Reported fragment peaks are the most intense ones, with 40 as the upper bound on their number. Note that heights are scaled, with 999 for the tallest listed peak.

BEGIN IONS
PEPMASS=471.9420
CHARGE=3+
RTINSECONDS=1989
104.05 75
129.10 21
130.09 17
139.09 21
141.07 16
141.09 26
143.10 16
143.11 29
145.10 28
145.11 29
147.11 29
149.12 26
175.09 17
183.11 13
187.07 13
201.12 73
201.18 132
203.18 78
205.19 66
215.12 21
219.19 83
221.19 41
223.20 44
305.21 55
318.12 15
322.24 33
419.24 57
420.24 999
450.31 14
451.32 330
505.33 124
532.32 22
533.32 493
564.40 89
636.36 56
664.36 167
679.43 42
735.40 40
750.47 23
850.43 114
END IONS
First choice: (+304.21)-DLMADLK(+304.21), firm
Molecular formula: C48[13C]14H108N14[15N]2O18S
Theoretical neutral mass: 1412.8159 Da
Mass error: -8.3 ppm
Matched intensity: 73%
Cleavages seen: 6 of 6
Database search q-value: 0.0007
Species: Felis catus
Precursor neutral mass: 1412.804 Da
Order not shown by the fragments: none
Peak identities: [(104.05, "imm. M"), (187.07, "int AD"), (305.21, "whole tag"), (420.24, "b1"), (451.32, "y1"), (505.33, "a2"), (533.32, "b2"), (564.40, "y2"), (636.36, "a3"), (664.36, "b3"), (679.43, "y3"), (735.40, "b4"), (750.47, "y4"), (850.43, "b5")]

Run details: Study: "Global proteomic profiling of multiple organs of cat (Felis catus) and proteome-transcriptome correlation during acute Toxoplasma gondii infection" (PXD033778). Taxon: Felis catus. Recorded for this sample: time: 7 days post-infection. Protease: trypsin. Analysis was carried out on TripleTOF 5600.